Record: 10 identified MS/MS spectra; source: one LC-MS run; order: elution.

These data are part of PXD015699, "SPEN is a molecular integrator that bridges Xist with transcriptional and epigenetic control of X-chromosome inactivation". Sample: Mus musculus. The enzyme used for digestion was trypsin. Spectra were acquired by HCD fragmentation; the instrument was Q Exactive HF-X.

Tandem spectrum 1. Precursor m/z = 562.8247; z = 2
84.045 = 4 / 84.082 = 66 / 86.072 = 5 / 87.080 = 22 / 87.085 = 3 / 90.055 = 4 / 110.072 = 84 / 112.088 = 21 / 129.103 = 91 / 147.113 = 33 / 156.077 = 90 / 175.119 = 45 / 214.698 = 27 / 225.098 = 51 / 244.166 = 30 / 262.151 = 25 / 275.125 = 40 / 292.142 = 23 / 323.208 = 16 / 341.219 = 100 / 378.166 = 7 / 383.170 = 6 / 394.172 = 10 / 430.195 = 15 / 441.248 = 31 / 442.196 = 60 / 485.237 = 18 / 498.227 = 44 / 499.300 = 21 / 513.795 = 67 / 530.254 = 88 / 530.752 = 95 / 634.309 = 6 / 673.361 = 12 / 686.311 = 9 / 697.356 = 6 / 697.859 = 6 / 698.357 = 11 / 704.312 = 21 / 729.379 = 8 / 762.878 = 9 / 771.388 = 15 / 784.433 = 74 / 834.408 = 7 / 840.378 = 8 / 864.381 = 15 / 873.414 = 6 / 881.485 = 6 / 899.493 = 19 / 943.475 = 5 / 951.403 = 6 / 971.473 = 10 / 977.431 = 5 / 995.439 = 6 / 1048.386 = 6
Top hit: ESSRPVKPPK
Conf.: strong
Alternative assignments: none close
Matched intensity: 31%
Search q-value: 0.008
Source protein: Bromodomain-containing protein 4 (Brd4, Q9ESU6)
Explained peaks: E-H2O immonium (84.045), K-NH3 immonium (84.082), R-NH3 immonium (112.088), y1-H2O (129.103), y1 (147.113), y2 (244.166), y3-H2O (323.208), y3 (341.219), b8++ (441.248), b7 (784.433), b8 (881.485)

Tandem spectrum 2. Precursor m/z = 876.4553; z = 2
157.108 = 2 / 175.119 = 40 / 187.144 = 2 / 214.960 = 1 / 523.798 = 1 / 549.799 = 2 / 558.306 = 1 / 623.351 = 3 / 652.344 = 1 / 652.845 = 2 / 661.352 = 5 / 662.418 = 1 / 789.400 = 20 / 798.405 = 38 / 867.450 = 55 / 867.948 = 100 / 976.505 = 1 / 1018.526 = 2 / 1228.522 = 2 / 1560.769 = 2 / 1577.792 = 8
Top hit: TISESTSRRPSVFER
Conf.: strong
Alternative assignments: none close
Matched intensity: 83%
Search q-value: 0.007
Source protein: Zinc finger CCCH domain-containing protein 13 (Zc3h13, E9Q784)
Explained peaks: y1-H2O (157.108), y1 (175.119), a2 (187.144), y8++ (523.798), y9-H2O++ (558.306), y11-H2O++ (652.344), y11-NH3++ (652.845), y11++ (661.352), b14++ (789.400), parent-H2O++ (867.450), parent-NH3++ (867.948), b9 (1018.526), b14-NH3 (1560.769), b14 (1577.792)

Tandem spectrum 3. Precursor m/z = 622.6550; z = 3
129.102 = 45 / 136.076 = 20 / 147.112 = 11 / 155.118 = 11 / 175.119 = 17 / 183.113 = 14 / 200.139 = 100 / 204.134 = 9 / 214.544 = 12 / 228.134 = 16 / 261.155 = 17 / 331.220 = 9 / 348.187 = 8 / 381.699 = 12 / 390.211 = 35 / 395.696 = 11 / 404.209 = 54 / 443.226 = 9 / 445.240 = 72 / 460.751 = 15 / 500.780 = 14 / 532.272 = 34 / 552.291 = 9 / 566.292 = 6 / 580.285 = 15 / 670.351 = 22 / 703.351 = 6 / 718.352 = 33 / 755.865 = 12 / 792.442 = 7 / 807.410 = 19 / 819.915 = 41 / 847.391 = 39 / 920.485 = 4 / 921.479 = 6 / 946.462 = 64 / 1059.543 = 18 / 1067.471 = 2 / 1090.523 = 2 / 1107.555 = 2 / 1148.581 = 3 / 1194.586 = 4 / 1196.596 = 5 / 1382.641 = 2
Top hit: NIKENAHIVEWSPSGGK
Conf.: very strong
Alternative assignments: none close
Matched intensity: 77%
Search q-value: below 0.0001
Source protein: p21-activated protein kinase-interacting protein 1 (Pak1ip1, Q9DCE5)
Explained peaks: y1-H2O (129.102), y1 (147.112), a2 (200.139), y2 (204.134), b2 (228.134), y3 (261.155), y4 (348.187), b7-NH3++ (395.696), b7++ (404.209), internal KENA (443.226), y5 (445.240), b8++ (460.751), y6 (532.272), b10-NH3++ (566.292), b6 (670.351), y7 (718.352), y14++ (755.865), b7 (807.410), y15++ (819.915), y8 (847.391), b8 (920.485), y9 (946.462), y10 (1059.543), y11 (1196.596)

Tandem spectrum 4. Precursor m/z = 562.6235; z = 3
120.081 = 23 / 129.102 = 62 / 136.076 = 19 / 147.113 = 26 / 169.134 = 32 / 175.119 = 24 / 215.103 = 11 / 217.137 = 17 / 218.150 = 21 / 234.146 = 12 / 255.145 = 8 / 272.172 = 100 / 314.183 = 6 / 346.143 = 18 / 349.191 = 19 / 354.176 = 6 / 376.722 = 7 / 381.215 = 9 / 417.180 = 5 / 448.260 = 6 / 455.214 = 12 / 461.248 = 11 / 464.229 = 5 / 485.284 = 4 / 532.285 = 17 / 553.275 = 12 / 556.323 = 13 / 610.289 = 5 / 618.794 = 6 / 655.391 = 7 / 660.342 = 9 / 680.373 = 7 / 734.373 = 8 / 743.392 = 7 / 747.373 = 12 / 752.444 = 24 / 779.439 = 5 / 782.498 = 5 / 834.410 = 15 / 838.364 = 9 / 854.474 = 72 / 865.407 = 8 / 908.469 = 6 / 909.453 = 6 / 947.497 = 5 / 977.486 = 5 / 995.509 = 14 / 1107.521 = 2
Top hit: VSPANAAQISSQATANR
Conf.: strong
Alternative assignments: none close
Matched intensity: 13%
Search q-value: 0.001
Source protein: Potassium channel tetramerisation domain containing 18 (Kctd18, E0CZ26)
Explained peaks: y1 (175.119), y4 (461.248), y5 (532.285), y6 (660.342), y7 (747.373), y8 (834.410), y9 (947.497)
Likely co-fragmented peptide: KSDVEAIFSK, charge 2, m/z 562.30; its peaks: y1 (147.113), y2 (234.146), y3 (381.215), b7 (743.392), y8 (908.469), y9 (995.509)

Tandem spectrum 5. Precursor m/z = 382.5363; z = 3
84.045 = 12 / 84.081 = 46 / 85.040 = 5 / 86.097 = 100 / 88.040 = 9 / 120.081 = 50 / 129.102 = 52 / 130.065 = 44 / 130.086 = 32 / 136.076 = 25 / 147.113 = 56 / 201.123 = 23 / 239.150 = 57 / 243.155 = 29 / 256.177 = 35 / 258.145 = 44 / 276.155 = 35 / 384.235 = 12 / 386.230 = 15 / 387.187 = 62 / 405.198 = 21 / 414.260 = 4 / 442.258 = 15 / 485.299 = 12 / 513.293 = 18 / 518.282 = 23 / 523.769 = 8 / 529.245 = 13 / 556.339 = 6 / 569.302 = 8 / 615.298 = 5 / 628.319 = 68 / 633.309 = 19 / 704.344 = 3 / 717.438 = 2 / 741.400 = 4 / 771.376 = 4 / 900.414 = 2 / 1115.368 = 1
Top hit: VRWADLEEK
Conf.: very strong
Alternative assignments: none close
Matched intensity: 81%
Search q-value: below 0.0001
Source protein: YLP motif-containing protein 1 (Ylpm1, Q9R0I7)
Explained peaks: E-H2O immonium (84.045), K-NH3 immonium (84.081), L/I immonium (86.097), D immonium (88.040), b2-NH3++ (120.081), y1-H2O (129.102), y1-NH3 (130.086), y1 (147.113), b2-NH3 (239.150), b2 (256.177), y2-H2O (258.145), y2 (276.155), y3-H2O (387.187), y3 (405.198), a3 (414.260), b3 (442.258), a4 (485.299), b4 (513.293), y4 (518.282), y8++ (523.769), y5-H2O (615.298), b5 (628.319), y5 (633.309), y6 (704.344), b6 (741.400)

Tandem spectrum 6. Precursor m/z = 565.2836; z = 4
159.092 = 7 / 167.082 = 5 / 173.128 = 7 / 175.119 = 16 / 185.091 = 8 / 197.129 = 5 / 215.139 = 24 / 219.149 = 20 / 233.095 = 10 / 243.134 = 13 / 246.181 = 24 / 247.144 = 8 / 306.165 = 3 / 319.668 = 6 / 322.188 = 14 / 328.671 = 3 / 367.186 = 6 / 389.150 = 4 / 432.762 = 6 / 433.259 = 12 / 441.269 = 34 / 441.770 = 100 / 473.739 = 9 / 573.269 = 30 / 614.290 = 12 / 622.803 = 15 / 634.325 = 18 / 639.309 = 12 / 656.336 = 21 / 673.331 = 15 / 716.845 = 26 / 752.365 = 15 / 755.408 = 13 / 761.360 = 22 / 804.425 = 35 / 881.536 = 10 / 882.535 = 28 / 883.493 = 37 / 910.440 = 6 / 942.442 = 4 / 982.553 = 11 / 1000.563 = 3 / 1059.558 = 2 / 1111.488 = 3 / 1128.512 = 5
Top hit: QIREEVASTVSSSYRNEFR
Conf.: strong
Alternative assignments: none close
Matched intensity: 29%
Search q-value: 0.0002
Source protein: Microtubule-associated protein 6 (Map6, Q7TSJ2)
Explained peaks: y1 (175.119), b5-H2O++ (319.668), y2 (322.188), b5++ (328.671), y9++ (573.269), y10-NH3++ (614.290), y10++ (622.803), b5-NH3 (639.309), b5 (656.336), y11++ (673.331), y12++ (716.845), y13++ (752.365), b6 (755.408), y9-NH3 (1128.512)
Likely co-fragmented peptide: AGAEREFKGLGDCLVK, charge 3, m/z 564.96; its peaks: y2 (246.181), y6 (634.325), b7 (761.360), y8 (804.425), b10 (1059.558)

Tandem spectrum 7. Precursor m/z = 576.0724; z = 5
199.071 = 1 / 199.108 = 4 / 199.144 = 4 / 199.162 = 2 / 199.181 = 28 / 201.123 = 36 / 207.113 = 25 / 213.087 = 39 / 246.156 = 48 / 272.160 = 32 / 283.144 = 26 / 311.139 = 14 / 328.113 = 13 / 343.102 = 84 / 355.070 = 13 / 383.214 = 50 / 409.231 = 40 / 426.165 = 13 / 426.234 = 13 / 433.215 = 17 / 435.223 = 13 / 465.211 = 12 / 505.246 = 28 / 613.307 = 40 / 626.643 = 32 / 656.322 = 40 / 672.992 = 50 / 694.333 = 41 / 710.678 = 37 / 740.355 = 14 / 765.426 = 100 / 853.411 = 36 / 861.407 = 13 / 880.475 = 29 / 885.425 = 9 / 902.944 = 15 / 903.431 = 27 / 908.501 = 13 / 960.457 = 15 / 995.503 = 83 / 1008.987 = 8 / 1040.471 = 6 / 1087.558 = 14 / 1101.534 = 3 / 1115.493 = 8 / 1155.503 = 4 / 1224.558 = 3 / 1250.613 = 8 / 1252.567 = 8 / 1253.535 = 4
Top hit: TVAYFYDPDVGNFHYGAGHPMKPHR
Conf.: very strong
Alternative assignments: none close
Matched intensity: 36%
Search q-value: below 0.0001
Source protein: Histone deacetylase 3 (Hdac3, O88895)
Explained peaks: b2 (201.123), b3 (272.160), internal DPD (328.113), y6++ (383.214), y3 (409.231), internal FYD (426.165), b4 (435.223), y18+++ (672.992), y6 (765.426), y15++ (853.411), y16++ (902.944), y17++ (960.457), y18++ (1008.987), y10 (1087.558), y11 (1250.613)

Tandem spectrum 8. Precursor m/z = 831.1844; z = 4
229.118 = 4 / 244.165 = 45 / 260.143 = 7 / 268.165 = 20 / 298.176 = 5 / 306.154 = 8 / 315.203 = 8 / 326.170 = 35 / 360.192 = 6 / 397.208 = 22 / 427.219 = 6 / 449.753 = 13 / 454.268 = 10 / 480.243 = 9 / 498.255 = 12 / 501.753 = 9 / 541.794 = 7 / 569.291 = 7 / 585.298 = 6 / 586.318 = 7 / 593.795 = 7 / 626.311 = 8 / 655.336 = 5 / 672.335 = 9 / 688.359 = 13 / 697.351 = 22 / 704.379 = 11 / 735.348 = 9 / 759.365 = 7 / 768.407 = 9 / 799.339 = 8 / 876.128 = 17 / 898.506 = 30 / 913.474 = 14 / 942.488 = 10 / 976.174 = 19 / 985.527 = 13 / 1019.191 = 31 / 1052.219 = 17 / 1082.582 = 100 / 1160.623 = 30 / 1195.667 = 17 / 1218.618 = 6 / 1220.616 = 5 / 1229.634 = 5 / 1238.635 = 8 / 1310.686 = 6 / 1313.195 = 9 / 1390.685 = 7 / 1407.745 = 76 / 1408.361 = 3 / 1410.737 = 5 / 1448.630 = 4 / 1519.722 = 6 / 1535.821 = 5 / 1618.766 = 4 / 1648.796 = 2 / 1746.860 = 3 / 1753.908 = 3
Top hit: APVETAQPAHPSPVSVSMKPDLPSPLSSQAAPK
Conf.: very strong
Alternative assignments: none close
Matched intensity: 71%
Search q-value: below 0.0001
Source protein: Msx2-interacting protein (Spen, Q62504)
Explained peaks: internal VE (229.118), y2 (244.165), internal MK (260.143), b3 (268.165), y3-NH3 (298.176), internal PAH (306.154), y3 (315.203), internal PVE (326.170), b4 (397.208), internal PVET (427.219), y9++ (449.753), internal KPDL (454.268), b5-H2O (480.243), b5 (498.255), b10++ (501.753), y11++ (541.794), b6 (569.291), b12++ (593.795), internal PVETAQ (626.311), y7 (688.359), b7 (697.351), y14++ (704.379), y9 (898.506), y10 (985.527), y11 (1082.582), y23++ (1160.623), y12 (1195.667), y13 (1310.686), y26++ (1313.195), y14 (1407.745), y17 (1753.908)

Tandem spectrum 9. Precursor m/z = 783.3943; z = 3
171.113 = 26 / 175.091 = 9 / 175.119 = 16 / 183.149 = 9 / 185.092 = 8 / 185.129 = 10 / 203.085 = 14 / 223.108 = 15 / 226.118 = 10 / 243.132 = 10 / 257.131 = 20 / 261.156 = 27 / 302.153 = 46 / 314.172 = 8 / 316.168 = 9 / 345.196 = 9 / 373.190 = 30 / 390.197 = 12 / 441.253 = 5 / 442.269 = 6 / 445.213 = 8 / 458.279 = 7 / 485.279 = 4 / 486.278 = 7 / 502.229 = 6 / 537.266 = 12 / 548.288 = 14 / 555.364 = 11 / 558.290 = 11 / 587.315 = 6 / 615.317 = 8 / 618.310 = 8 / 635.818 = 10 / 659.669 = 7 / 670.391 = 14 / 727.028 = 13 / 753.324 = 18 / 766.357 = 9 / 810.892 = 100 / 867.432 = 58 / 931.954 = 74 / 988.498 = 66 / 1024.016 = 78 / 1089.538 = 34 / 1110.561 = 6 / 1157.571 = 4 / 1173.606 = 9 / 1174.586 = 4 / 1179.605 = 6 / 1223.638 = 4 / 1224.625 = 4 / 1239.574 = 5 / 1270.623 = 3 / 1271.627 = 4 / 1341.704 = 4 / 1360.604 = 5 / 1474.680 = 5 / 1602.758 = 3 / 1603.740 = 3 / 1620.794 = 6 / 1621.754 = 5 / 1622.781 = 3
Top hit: GLMALELPQRWGKDSEFEGGK
Conf.: very strong
Alternative assignments: none close
Matched intensity: 71%
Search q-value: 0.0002
Explained peaks: b2 (171.113), internal MA-CO (175.091), internal AL (185.129), internal MA (203.085), internal PQ (226.118), internal LE (243.132), y3 (261.156), b3 (302.153), internal ALE (314.172), internal LMA (316.168), a4 (345.196), b4 (373.190), y4 (390.197), internal MALE (445.213), a5 (458.279), b5 (486.278), y5 (537.266), b6 (615.317), y14++ (810.892), y15++ (867.432), y16++ (931.954), y17++ (988.498), y18++ (1024.016), y19++ (1089.538), parent++ (1174.586), y11 (1239.574), y14-H2O (1602.758), y14-NH3 (1603.740)

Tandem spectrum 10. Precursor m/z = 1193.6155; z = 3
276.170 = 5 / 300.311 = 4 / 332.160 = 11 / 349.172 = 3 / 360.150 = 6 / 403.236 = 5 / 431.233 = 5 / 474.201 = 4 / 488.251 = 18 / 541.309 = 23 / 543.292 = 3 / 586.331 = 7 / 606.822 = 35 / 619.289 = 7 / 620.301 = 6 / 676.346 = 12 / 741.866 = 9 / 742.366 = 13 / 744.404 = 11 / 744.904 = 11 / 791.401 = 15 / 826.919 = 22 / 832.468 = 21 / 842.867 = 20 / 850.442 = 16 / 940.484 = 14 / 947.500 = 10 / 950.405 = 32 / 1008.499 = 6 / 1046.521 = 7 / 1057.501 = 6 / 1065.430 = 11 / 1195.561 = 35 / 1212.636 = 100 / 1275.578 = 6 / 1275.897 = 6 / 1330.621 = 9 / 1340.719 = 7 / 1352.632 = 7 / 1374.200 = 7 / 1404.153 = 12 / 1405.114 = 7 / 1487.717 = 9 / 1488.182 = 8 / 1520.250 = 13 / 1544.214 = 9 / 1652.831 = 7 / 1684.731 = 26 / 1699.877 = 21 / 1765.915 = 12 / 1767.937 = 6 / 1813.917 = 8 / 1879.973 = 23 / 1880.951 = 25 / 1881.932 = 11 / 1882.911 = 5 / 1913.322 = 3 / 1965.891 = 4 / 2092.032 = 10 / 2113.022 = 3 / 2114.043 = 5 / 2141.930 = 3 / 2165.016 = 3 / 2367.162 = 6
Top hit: LEEERHTLITEMVALNPDFKPPADYKPPATR
Conf.: strong
Alternative assignments: none close
Matched intensity: 55%
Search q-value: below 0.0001
Source protein: Splicing factor 1 (Sf1, Q64213)
Explained peaks: y2 (276.170), internal NPDF (474.201), internal PDFK (488.251), y5 (541.309), y11++ (606.822), b11++ (676.346), b12++ (741.866), b12++ iso1 (742.366), y13++ (744.404), y13++ iso1 (744.904), b13++ (791.401), b14++ (826.919), y7 (832.468), y15++ (850.442), b16++ (940.484), y8 (947.500), b18++ (1046.521), y11 (1212.636), b24++ (1374.200), b14 (1652.831), y15 (1699.877), b15 (1765.915), y16 (1813.917), b16 (1879.973), b18 (2092.032)